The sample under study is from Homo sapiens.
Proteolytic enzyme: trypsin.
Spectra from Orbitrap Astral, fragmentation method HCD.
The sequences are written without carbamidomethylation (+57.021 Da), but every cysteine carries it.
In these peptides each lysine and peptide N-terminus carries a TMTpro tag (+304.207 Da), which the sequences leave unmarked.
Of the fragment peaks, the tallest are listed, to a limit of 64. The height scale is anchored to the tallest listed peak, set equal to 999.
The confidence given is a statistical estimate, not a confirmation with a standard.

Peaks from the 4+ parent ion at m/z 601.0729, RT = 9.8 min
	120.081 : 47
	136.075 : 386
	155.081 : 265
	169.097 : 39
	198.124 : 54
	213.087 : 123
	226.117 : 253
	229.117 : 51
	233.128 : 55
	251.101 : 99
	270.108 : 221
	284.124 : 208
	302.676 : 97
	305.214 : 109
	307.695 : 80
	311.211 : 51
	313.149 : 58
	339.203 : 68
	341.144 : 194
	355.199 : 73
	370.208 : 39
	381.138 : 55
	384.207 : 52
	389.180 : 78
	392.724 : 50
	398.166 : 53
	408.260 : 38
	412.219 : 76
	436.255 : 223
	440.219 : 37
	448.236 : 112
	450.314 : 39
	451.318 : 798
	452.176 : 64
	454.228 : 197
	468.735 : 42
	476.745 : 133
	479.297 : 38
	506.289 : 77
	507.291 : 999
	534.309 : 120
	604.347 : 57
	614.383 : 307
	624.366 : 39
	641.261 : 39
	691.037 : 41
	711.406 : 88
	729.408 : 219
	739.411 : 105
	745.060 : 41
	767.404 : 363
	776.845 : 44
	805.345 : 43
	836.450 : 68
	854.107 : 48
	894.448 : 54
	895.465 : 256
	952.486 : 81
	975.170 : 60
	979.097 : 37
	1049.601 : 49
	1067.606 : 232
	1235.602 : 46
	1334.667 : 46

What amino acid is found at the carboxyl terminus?
Lysine [K].

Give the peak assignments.
451.318 = y(1); 614.383 = y(2); 307.695 = y(2)++; 729.408 = y(3); 1067.606 = y(7); 534.309 = y(7)++; 436.255 = b(1); 507.291 = b(2); 604.347 = b(3); 767.404 = b(4); 895.465 = b(5); 952.486 = b(6); 1235.602 = b(9); 1334.667 = b(10); 1049.601 = y(7)-H2O; 408.260 = a(1); 479.297 = a(2); 739.411 = a(4); 155.081 = int. GP; 169.097 = int. AP; 213.087 = int. PD; 226.117 = int. PGA; 229.117 = int. LD; 270.108 = int. GPD; 284.124 = int. PDA; 339.203 = int. PGAL; 341.144 = int. GPDA; 389.180 = int. PYQ; 398.166 = int. QGPD; 454.228 = int. PGALD; 136.075 = immonium Y; 305.214 = tag ion

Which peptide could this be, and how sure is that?
MAPYQGPDAVPGALDYK
ID confidence: confident
Also possible: none

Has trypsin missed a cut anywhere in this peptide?
There are none.

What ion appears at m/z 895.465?
You are looking at b(5) at m/z 895.465, which corresponds to the first 5 residues (MAPYQ), charge 1+.

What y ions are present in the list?
y1, y2, y3 and y7.